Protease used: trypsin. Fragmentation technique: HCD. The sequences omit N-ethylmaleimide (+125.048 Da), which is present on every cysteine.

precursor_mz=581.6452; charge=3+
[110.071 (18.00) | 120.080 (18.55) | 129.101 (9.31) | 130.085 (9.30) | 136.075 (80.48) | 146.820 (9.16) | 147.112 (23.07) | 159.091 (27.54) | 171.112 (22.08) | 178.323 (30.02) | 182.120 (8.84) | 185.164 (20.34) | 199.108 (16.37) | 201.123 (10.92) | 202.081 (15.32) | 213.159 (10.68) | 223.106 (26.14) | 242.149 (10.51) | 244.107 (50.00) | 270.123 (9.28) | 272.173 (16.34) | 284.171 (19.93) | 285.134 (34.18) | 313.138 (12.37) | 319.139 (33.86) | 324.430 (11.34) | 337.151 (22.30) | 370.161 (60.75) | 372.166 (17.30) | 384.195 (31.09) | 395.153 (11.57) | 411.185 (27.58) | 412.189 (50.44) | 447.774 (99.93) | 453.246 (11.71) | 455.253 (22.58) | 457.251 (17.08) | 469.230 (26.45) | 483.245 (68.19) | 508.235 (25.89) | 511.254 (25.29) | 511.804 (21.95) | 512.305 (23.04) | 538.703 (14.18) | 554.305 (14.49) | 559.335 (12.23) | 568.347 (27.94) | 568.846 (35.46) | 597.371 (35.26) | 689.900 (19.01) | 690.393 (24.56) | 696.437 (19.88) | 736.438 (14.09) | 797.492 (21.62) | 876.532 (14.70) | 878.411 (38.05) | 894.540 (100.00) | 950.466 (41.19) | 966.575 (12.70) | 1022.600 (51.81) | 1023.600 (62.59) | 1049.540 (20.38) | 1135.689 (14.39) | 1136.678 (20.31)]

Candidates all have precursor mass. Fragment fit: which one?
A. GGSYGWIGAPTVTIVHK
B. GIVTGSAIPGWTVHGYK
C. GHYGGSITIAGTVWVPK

A; GGSYGWIGAPTVTIVHK. The counts of b and y ions that match are 13 for A, 2 for B and 1 for C.

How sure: 0.99
What each peak is:
m/z 110.071: immonium H
m/z 129.101: y(1)-H2O
m/z 130.085: y(1)-NH3
m/z 136.075: immonium Y
m/z 147.112: y(1)
m/z 159.091: immonium W
m/z 202.081: b(3)
m/z 242.149: internal-IGA
m/z 284.171: y(2)
m/z 447.774: y(8)²⁺
m/z 511.804: y(10)²⁺
m/z 512.305: internal-PTVTI
m/z 559.335: y(11)-H2O²⁺
m/z 568.347: y(11)²⁺
m/z 568.846: y(11)²⁺+i
m/z 597.371: y(5)
m/z 689.900: y(13)²⁺
m/z 696.437: y(6)
m/z 797.492: y(7)
m/z 876.532: y(8)-H2O
m/z 894.540: y(8)
m/z 1022.600: y(10)
m/z 1023.600: y(10)+i
m/z 1135.689: y(11)